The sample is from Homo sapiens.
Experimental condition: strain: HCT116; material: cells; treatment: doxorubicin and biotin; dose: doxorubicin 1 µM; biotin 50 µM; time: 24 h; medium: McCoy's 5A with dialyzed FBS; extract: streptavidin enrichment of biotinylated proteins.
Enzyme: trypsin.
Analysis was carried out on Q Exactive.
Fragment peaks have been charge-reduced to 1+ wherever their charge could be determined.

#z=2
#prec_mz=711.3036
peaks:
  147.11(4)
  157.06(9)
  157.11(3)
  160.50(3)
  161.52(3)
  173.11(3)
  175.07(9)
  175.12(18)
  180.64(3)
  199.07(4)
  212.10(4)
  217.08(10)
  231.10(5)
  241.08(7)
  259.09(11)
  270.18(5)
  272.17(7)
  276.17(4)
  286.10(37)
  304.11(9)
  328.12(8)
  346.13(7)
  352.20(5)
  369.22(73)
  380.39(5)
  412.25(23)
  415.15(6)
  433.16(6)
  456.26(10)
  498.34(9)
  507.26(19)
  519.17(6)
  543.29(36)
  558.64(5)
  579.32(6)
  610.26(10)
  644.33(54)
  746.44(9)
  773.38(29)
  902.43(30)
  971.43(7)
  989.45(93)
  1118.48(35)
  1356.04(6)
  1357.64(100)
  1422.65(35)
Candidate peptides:
- SSEESEETSSPPR: 0.99
PTMs: none
Mass error: -1.9 ppm
Share of listed intensity explained: 67%
Cleavages seen: 11 of 12
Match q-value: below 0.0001
Species: Homo sapiens
Precursor neutral mass: 1420.593 Da
Cleavage: one end was not made by the enzyme
Residues the ladder does not order: none
Annotated peaks: 157.06 b2-H2O | 157.11 y1-H2O | 175.07 b2 | 175.12 y1 | 199.07 int(SE-H2O) | 217.08 int(SE) | 231.10 int(ET) | 241.08 int(EE-H2O) | 259.09 int(EE) | 272.17 y2 | 286.10 b3-H2O | 304.11 b3 | 328.12 int(SEE-H2O) | 346.13 int(SEE) | 352.20 y3-NH3 | 369.22 y3 | 415.15 b4-H2O | 433.16 b4 | 456.26 y4 | 543.29 y5 | 644.33 y6 | 773.38 y7 | 902.43 y8 | 971.43 y9-H2O | 989.45 y9 | 1118.48 y10